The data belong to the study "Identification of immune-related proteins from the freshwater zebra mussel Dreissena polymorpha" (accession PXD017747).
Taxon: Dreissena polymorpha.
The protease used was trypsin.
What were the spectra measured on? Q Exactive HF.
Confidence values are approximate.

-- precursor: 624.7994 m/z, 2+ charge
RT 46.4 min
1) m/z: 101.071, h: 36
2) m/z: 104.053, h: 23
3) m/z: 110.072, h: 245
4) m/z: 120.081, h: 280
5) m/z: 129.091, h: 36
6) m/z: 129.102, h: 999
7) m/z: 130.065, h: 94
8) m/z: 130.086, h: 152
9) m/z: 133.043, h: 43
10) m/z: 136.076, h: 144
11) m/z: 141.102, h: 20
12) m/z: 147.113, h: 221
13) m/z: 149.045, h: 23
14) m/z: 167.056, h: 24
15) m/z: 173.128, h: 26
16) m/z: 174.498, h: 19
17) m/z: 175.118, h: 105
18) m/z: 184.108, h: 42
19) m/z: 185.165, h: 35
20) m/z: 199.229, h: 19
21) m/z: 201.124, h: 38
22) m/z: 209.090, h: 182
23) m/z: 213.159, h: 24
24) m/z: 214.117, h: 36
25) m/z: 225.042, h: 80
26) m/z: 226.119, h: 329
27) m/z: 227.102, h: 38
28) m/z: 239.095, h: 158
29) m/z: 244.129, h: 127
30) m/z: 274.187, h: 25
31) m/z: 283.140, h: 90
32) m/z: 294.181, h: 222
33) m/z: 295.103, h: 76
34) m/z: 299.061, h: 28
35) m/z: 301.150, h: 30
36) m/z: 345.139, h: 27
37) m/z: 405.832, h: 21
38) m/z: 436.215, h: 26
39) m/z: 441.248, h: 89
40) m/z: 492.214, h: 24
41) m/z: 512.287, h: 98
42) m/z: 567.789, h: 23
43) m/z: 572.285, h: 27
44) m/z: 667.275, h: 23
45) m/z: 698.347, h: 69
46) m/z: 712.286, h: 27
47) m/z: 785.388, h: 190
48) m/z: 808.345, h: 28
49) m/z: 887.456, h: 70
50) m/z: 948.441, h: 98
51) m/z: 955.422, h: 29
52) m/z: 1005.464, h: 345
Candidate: DKGYSGEAFFK, 99%
Molecular formula: C58H81N13O18
Monoisotopic mass: 1247.5823 Da
Intensity explained: 69%
Bond coverage: 8 of 10
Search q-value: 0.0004
Protein: Uncharacterized protein (DPMN_105037, A0A9D4HGB3)
Neutral mass: 1247.584 Da
Stretches of unproven order: D1-K2, G6-E7
Fragment annotation: 147.113 [y1] | 294.181 [y2] | 441.248 [y3] | 512.287 [y4] | 698.347 [y6] | 785.388 [y7] | 948.441 [y8] | 1005.464 [y9] | 244.129 [b2] | 301.150 [b3] | 808.345 [b8] | 955.422 [b9] | 129.102 [y1-H2O] | 130.086 [y1-NH3] | 226.119 [b2-H2O] | 227.102 [b2-NH3] | 283.140 [b3-H2O] | 345.139 [internal SGEA] | 436.215 [internal KGYS] | 120.081 [imm F] | 136.076 [imm Y]